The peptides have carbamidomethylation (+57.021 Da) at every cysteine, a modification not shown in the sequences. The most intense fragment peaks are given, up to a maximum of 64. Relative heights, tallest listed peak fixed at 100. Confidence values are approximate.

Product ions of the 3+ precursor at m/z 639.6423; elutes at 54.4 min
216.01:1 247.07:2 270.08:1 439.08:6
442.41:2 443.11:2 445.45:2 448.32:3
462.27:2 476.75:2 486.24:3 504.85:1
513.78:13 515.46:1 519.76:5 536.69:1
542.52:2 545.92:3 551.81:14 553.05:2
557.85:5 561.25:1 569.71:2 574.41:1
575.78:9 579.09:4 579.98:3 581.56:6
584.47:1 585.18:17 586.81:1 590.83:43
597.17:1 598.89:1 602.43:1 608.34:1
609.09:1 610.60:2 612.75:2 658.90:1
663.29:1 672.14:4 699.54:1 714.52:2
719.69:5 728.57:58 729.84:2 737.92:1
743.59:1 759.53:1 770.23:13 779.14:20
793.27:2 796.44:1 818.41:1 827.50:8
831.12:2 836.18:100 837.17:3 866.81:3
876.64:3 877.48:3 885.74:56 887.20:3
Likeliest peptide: ANAADCKARAESPITNVE (secure)
Mods: only the fixed ones | Molecular formula: C77H129N25O30S | Calculated monoisotopic mass: 1915.9058 Da | Precursor error: -0.4 ppm | Explained intensity: 70% | Bond coverage: 5 of 17 | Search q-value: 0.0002 | Protein: Probable 5-methyltetrahydropteroyltriglutamate--homocysteine methyltransferase (met26, Q9UT19) | Organism: Schizosaccharomyces pombe | Order not fixed by the main ion series: A1-C6, K7-I14
Annotation: b_16++ 836.18, b_14++ 728.57, b_17++ 885.74, b_17+++ 590.83, b_15++ 779.14, b_16-H2O+++ 551.81, b_15-H2O++ or b_15-NH3++ 770.23, b_15-H2O+++ 513.78, y_12+++ 439.08, y_4 462.27, y_2 247.07

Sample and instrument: Sample species: Schizosaccharomyces pombe OY26. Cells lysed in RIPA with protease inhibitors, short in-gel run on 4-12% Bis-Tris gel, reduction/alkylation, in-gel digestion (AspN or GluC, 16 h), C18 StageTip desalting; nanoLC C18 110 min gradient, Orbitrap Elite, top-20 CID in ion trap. Conditions of this sample: strain: oy26; material: whole cell lysate; extract: in-gel digest with GluC. The peptides result from digestion with Glu-C. MS2 spectra: CID, acquired on LTQ Orbitrap Elite. Fragment tolerance: 0.5 m/z.